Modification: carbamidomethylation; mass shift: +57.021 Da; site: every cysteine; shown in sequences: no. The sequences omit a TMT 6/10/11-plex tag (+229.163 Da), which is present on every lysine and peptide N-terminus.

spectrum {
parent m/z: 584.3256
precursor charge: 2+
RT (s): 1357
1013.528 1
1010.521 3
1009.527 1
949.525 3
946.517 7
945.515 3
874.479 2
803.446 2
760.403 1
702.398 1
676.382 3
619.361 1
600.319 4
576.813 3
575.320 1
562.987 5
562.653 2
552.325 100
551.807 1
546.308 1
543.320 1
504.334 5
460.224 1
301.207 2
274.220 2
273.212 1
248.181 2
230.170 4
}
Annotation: {"230.170": "intact tag", "273.212": "a1", "301.207": "b1", "504.334": "y3", "552.325": "precursor-CH4SO++", "575.320": "precursor-H2O++", "600.319": "b4-CH4SO", "619.361": "y4", "702.398": "y5-CH4SO", "803.446": "y6-CH4SO"}
Likeliest peptide: ATM[Oxidation]DAGK
Chance of being right: 90%
Chemical formula: C43[13C]8H88N10[15N]2O16S
Error: -0.4 ppm
Share of listed intensity explained: 75%
From protein: Adenylate kinase 2, mitochondrial (AK2, A0ABI8AP21)
Taxon: Felis catus
Residues whose order the peaks leave open: T2-M3, A5-K7

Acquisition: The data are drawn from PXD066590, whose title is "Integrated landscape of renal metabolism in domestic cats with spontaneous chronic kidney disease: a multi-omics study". The sample is from Felis catus. Experimental condition: material: kidney cortex. The peptides come from proteins digested with trypsin. Measured on Orbitrap Fusion Lumos.